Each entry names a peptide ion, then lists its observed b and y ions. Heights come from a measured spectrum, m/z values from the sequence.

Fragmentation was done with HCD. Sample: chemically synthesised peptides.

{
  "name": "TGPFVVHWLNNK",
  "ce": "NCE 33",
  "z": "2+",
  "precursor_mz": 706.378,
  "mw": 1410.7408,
  "mz_array": [147.113,159.076,256.129,261.156,375.199,403.198,488.283,502.266,627.343,655.854,674.362,811.421,910.489,924.473,1009.558,1037.557,1151.600,1156.626],
  "intensity_array": [64,20,35,57,100,32,50,15,49,18,75,88,74,16,68,25,20,25],
  "ion": ["y1","b2","b3","y2","y3","b4","y4","b5","y10++","y11++","y5","y6","y7","b8","y8","b9","b10","y9"]
}

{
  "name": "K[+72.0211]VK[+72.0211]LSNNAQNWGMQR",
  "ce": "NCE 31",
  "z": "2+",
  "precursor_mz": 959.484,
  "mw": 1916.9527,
  "mz_array": [175.119,300.192,303.178,434.218,460.214,491.239,500.308,613.392,677.319,709.833,714.367,791.362,814.467,919.420,990.457,999.547,1104.500,1218.543,1305.575,1418.659,1427.728,1618.775],
  "intensity_array": [100,37,11,13,1,20,74,2,17,5,1,11,5,14,16,1,6,22,25,26,1,24],
  "ion": ["y1","b2","y2","y3","y7++","y4","b3","b4","y5","y12++","b11++","y6","b6","y7","y8","b8","y9","y10","y11","y12","b11","y13"]
}

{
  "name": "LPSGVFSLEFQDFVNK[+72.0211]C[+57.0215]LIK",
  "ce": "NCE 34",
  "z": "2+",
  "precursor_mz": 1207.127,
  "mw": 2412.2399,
  "mz_array": [147.113,211.144,260.197,355.198,454.266],
  "intensity_array": [100,84,62,76,79],
  "ion": ["y1","b2","y2","b4","b5"]
}

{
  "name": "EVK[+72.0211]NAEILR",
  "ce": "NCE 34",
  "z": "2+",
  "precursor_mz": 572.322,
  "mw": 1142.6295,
  "mz_array": [175.119,229.118,288.203,401.287,429.234,458.267,530.330,601.367,614.314,715.410,915.526],
  "intensity_array": [58,8,19,22,5,13,26,47,3,100,63],
  "ion": ["y1","b2","y2","y3","b3","y7++","y4","y5","b5","y6","y7"]
}

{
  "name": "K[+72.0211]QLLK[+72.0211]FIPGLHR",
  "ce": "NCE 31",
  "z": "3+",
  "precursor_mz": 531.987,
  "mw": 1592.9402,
  "mz_array": [156.593,175.119,241.645,290.172,312.178,329.182,346.714,378.237,425.262,442.266,451.771,482.283,520.306,555.350,579.336,633.390,692.420,755.466,839.489,902.535,1015.619,1039.605],
  "intensity_array": [1,10,1,32,3,6,1,9,2,8,1,10,1,10,100,1,4,14,3,10,1,1],
  "ion": ["y2++","y1","y4++","y5++","y2","b2","y6++","b5++","y3","b3","b6++","y4","y8++","b4","y5","y10++","y6","b5","y7","b6","b7","y8"]
}

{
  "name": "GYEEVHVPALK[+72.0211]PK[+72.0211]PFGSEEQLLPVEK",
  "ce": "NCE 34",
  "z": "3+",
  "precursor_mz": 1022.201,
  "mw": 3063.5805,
  "mz_array": [147.113,221.092,276.155,375.224,472.277,478.277,548.277,578.246,585.361,698.445,715.305,736.885,814.373,885.470,955.546,982.463,1095.547,1228.642,1240.621,1295.663,1375.710,1472.763,1592.832,1769.932],
  "intensity_array": [10,4,11,4,69,8,6,4,11,5,42,12,100,4,4,11,15,12,15,25,5,42,6,11],
  "ion": ["y1","b2","y2","y3","y4","y8++","b10++","b5","y5","y6","b6","y13++","b7","y15++","y8","b9","b10","y11","b21++","b11","y12","y13","b13","y15"]
}

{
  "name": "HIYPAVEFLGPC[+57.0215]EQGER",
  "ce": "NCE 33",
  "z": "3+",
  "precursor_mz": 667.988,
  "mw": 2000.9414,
  "mz_array": [175.119,251.150,304.162,341.190,361.183,389.661,405.711,414.214,438.187,466.698,489.242,582.303,618.284,778.315,810.414,875.368,932.389,957.483,1045.473,1070.567,1127.588,1192.542],
  "intensity_array": [31,12,11,4,8,2,5,17,34,7,15,19,15,20,62,42,100,23,12,5,3,6],
  "ion": ["y1","b2","y2","b6++","y3","y6++","b7++","b3","y7++","y8++","y4","b5","y5","y6","b7","y7","y8","b8","y9","b9","b10","y10"]
}

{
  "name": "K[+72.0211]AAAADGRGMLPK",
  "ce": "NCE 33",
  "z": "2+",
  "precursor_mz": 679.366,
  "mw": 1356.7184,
  "mz_array": [147.113,244.166,272.160,343.198,357.250,414.235,606.314,1001.483,1086.572,1114.567],
  "intensity_array": [13,65,100,96,18,6,2,4,8,6],
  "ion": ["y1","y2","b2","b3","y3","b4","b12++","b10","y11","b11"]
}

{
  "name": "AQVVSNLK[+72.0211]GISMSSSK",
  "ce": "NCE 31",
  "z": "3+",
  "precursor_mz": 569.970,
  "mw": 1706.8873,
  "mz_array": [147.113,161.092,200.103,234.145,299.171,321.177,370.186,398.240,398.697,408.209,498.755,539.249,541.814,555.297,585.330,599.315,612.319,626.281,655.835,712.399,739.365,781.398,796.387,912.515,969.536,996.503,1109.587,1223.630,1310.662],
  "intensity_array": [29,1,89,5,32,11,1,21,2,34,26,19,1,10,1,7,3,75,3,25,12,5,100,1,8,32,3,1,4],
  "ion": ["y1","y3++","b2","y2","b3","y3","y7++","b4","y8++","y4","y9++","y5","b10++","y10++","b11++","b6","y11++","y6","y12++","b7","y7","b15++","y8","b8","b9","y9","y10","y11","y12"]
}

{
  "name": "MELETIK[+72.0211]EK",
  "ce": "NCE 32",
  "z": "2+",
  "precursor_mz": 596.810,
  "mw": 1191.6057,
  "mz_array": [147.113,261.090,276.155,374.174,410.227,476.271,503.217,531.290,589.356,690.403,819.446,932.530,1061.573],
  "intensity_array": [12,100,12,16,6,33,3,12,14,36,49,83,25],
  "ion": ["y1","b2","y2","b3","y6++","y3","b4","y8++","y4","y5","y6","y7","y8"]
}

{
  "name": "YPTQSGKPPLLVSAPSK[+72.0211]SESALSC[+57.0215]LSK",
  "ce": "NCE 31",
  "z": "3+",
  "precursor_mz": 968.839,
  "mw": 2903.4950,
  "mz_array": [147.113,261.123,347.229,362.171,490.230,577.262,591.830,634.283,641.364,707.376,762.378,768.882,778.413,859.431,861.933,865.445,1182.652,1281.635,1368.667,1439.789],
  "intensity_array": [54,45,36,37,41,9,23,31,19,23,38,10,100,26,7,5,28,4,6,49],
  "ion": ["y1","b2","y3","b3","b4","b5","b11++","b6","b12++","y6","b7","y14++","y7","b8","y16++","y8","b11","y11","y12","b14"]
}

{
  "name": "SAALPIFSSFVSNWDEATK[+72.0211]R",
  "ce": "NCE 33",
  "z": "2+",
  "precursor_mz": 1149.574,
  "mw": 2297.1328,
  "mz_array": [159.076,175.119,230.114,343.198,375.235,440.250,476.283,547.320,553.334,676.362,791.389,977.469,978.479,1091.512,1178.544,1277.612,1424.680,1511.713,1598.745,1745.813,1858.897,1955.950],
  "intensity_array": [40,15,100,8,8,13,9,19,4,36,18,16,6,23,80,44,34,36,52,43,5,50],
  "ion": ["b2","y1","b3","b4","y2","b5","y3","y4","b6","y5","y6","y7","y16++","y8","y9","y10","y11","y12","y13","y14","y15","y16"]
}

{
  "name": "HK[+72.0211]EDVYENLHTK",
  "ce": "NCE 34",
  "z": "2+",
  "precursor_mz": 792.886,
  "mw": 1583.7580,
  "mz_array": [147.113,248.160,338.182,385.219,467.225,487.217,498.303,582.252,600.780,612.346,669.310,681.320,719.833,724.357,741.389,844.384,904.452,973.426,1003.521,1087.469,1118.548,1200.553,1247.590,1337.612,1447.706],
  "intensity_array": [11,25,100,40,8,3,8,25,3,14,17,28,11,6,10,19,20,23,20,41,21,55,55,6,31],
  "ion": ["y1","y2","b2","y3","b3","b7++","y4","b4","b9++","y5","b10++","b5","b11++","y11++","y6","b6","y7","b7","y8","b8","y9","b9","y10","b10","y11"]
}